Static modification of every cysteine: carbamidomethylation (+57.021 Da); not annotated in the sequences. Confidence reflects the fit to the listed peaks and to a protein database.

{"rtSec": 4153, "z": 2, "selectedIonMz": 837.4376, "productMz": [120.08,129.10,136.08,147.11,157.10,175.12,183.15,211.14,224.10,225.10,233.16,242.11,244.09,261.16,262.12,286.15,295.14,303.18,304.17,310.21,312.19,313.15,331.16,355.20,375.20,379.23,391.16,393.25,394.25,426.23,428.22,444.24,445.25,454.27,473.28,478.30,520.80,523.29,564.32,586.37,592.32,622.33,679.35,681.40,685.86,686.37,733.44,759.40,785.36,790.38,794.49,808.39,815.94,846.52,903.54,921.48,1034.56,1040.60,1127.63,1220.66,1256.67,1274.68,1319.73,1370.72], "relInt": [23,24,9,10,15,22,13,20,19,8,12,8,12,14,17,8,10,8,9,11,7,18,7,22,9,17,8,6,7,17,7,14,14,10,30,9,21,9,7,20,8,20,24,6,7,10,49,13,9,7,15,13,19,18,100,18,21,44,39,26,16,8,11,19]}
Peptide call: (carb)-LFNESHGIFLGLQR, probability 0.90
Mods: carbamylation on the N-terminus; Chemical formula: C76H116N22O21; Error: -4.7 ppm; Explained intensity: 54%; Backbone bonds with an ion: 12 of 13; Protein match: Nuclear pore complex protein Nup85 (NUP85, Q9BW27); Observed mass: 1672.861 Da
Ions assigned: F immonium = 120.08, a1 = 129.10, b1 = 157.10, y1 = 175.12, int SH = 225.10, int IF-CO = 233.16, int NE = 244.09, int IF = 261.16, int FN = 262.12, y2 = 303.18, b2 = 304.17, int FNE = 391.16, y4 = 473.28, y9 2+ = 520.80, y10 2+ = 564.32, y5 = 586.37, y12 2+ = 685.86, y12 2+ iso1 = 686.37, y6 = 733.44, y13 2+ = 759.40, y7 = 846.52, y8 = 903.54, y9 = 1040.60, y10 = 1127.63, y11 = 1256.67, y12 = 1370.72

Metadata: Derived from Homo sapiens. Recorded for this sample: clinical group: histologically normal; time: adult; material: CD4+ T cells; extract: basic reversed-phase peptide fractionation; method: basic reversed-phase fractionation, LTQ Orbitrap Elite; fraction: 02. The peptides result from digestion with trypsin. Frag. method: HCD.